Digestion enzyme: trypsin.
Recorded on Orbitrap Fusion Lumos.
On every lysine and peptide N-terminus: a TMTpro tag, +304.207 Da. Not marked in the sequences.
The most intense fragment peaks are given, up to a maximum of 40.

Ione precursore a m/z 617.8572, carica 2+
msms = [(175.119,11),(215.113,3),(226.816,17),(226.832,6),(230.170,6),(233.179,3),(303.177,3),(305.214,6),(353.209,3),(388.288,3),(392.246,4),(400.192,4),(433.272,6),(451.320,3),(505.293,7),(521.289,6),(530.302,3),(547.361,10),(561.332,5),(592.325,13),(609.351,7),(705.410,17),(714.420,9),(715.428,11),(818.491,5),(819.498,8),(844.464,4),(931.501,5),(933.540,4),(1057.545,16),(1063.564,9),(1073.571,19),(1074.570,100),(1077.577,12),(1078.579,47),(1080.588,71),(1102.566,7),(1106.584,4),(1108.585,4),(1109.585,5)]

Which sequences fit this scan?
SEALLNAGR
Match probability: 99%

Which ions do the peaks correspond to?
y1 (175.119), y3 (303.177), y5 (530.302), y7 (714.420), b1 (392.246), b2 (521.289), b3 (592.325), b4 (705.410), b5 (818.491), y2-NH3 (215.113), y4-NH3 (400.192), cleaved tag (305.214)

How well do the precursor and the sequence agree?
The calculated m/z comes out at 617.8574, for an error of -0.3 ppm.

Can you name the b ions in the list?
b1, b2, b3, b4 and b5.